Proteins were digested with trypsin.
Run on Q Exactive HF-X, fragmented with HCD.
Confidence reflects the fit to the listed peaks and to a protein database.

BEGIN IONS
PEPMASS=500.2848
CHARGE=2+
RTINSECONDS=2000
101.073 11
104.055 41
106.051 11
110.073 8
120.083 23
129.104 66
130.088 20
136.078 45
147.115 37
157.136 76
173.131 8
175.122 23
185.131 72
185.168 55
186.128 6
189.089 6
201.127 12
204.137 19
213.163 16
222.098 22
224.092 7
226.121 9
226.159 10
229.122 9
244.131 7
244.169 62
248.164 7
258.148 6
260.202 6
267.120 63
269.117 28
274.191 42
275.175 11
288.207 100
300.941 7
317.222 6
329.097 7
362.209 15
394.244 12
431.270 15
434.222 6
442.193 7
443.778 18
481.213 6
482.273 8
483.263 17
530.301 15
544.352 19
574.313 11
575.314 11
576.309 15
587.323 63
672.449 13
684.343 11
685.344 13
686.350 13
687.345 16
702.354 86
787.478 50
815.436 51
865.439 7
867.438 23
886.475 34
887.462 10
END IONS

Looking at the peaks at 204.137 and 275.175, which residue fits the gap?
The gap is 71.038, which matches alanine (A), residue mass 71.037.

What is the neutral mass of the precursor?
998.555 Da; that is (m/z − 1.00728) times 2.

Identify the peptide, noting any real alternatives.
IAIDGPASAGK, very strong, 99%

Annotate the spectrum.
y8 at 702.354 | a2 at 157.136 | b2 at 185.131 | y1-H2O at 129.104 | y7 at 587.323 | y9 at 815.436 | y1 at 147.115 | y10 at 886.475 | y1-NH3 at 130.088 | y2 at 204.137 | y6 at 530.301 | y4 at 362.209 | y3 at 275.175 | y8-H2O at 684.343 | internal GPA at 226.121 | y3-NH3 at 258.148 | y2-H2O at 186.128
Probable co-eluting peptide: IVDKIGNLK, 2+, precursor 500.32. Ions: b2 at 213.163 | y2 at 260.202 | y4 at 431.270 | y5 at 544.352 | y6 at 672.449 | y7 at 787.478